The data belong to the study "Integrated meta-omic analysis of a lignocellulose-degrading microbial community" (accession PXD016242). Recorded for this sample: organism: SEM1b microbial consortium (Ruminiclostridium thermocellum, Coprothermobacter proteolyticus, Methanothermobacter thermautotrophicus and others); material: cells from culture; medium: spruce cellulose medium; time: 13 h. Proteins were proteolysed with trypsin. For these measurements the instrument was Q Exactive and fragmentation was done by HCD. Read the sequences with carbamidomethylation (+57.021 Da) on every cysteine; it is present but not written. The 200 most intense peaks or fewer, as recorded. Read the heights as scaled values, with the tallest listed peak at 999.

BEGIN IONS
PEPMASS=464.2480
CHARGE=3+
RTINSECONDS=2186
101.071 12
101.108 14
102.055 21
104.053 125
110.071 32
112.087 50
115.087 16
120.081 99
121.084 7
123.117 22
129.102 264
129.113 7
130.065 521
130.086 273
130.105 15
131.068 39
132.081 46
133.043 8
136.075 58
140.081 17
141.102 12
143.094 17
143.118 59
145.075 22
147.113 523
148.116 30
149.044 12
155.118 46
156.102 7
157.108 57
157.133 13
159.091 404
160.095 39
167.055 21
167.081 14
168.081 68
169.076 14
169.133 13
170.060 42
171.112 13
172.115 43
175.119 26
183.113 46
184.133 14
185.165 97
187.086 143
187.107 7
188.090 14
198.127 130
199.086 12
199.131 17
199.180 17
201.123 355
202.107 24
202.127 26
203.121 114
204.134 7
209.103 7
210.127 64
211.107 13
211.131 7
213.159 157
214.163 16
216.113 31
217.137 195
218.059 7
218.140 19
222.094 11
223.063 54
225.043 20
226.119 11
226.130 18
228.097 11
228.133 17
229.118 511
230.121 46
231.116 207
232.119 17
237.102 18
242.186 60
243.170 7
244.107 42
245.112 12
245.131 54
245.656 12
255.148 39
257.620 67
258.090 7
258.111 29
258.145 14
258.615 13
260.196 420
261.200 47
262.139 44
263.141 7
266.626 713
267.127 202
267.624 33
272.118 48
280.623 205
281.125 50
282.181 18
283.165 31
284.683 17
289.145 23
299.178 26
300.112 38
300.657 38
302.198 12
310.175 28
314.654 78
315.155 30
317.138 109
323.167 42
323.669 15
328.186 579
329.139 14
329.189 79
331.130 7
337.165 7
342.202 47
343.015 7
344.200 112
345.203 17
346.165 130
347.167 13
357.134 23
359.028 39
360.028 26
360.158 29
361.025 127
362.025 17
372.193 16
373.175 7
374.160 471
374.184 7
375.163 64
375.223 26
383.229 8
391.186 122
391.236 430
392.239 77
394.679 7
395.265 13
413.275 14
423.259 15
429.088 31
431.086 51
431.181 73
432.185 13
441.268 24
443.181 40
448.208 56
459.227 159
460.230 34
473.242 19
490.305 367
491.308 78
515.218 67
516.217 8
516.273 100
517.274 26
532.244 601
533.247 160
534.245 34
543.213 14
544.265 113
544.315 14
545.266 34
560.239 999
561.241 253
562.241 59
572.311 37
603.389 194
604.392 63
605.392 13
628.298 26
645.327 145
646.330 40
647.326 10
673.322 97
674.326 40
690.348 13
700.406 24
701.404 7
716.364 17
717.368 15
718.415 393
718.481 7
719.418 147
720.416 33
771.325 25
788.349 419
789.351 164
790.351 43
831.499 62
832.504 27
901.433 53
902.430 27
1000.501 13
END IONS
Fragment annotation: 101.108: imm. K; 104.053: imm. M; 112.087: imm. R-NH3; 129.102: y1-H2O; 129.113: a1; 130.086: y1-NH3; 133.043: imm. C(cam); 147.113: y1; 148.116: y1 isotope; 159.091: imm. W; 160.095: imm. W isotope; 185.165: internal LV-CO; 201.123: internal LD-CO; 202.127: internal LD-CO isotope; 203.121: internal VM-CO; 213.159: internal LV; 214.163: internal LV isotope; 216.113: internal GW-CO; 217.137: internal MI-CO; 218.059: internal CG; 218.140: internal MI-CO isotope; 229.118: internal LD; 230.121: internal LD isotope; 231.116: internal VM; 232.119: internal VM isotope; 242.186: y2-H2O; 243.170: y2-NH3; 244.107: internal GW; 245.112: internal GW isotope; 245.131: internal MI; 245.656: y4 2+; 260.196: y2; 261.200: y2 isotope; 280.623: b4 2+; 281.125: b4 2+ isotope; 289.145: a2; 300.112: b2-NH3; 302.198: y5 2+; 317.138: b2; 328.186: internal DLV; 329.189: internal DLV isotope; 337.165: b5 2+; 342.202: internal LDL; 344.200: internal LVM; 345.203: internal LVM isotope; 346.165: a3; 347.167: a3 isotope; 357.134: b3-NH3; 374.160: b3; 375.163: b3 isotope; 391.236: y3; 392.239: y3 isotope; 394.679: b6 2+; 441.268: internal LDLV; 459.227: internal DLVM; 460.230: internal DLVM isotope; 490.305: y4; 491.308: y4 isotope; 532.244: a4; 533.247: a4 isotope; 543.213: b4-NH3; 560.239: b4; 561.241: b4 isotope; 562.241: b4 2nd isotope; 603.389: y5; 604.392: y5 isotope; 605.392: y5 2nd isotope; 645.327: a5; 646.330: a5 isotope; 673.322: b5; 674.326: b5 isotope; 700.406: y6-H2O; 701.404: y6-H2O isotope; 718.415: y6; 719.418: y6 isotope; 720.416: y6 2nd isotope; 771.325: b6-NH3; 788.349: b6; 789.351: b6 isotope; 790.351: b6 2nd isotope; 831.499: y7; 832.504: y7 isotope; 901.433: b7; 902.430: b7 isotope; 1000.501: b8
Peptide candidates:
  RCGWLDLVMIK (confidence 99%)
Theoretical neutral mass: 1389.7261 Da
Precursor mass error: -2.8 ppm
Matched intensity: 70%
Backbone bonds with an ion: 9 of 10
From protein: Adenylosuccinate synthetase (purA, A3DK09)
Position in protein: 305-315
Measured neutral mass: 1389.722 Da
Order not fixed by the main ion series: R1-C2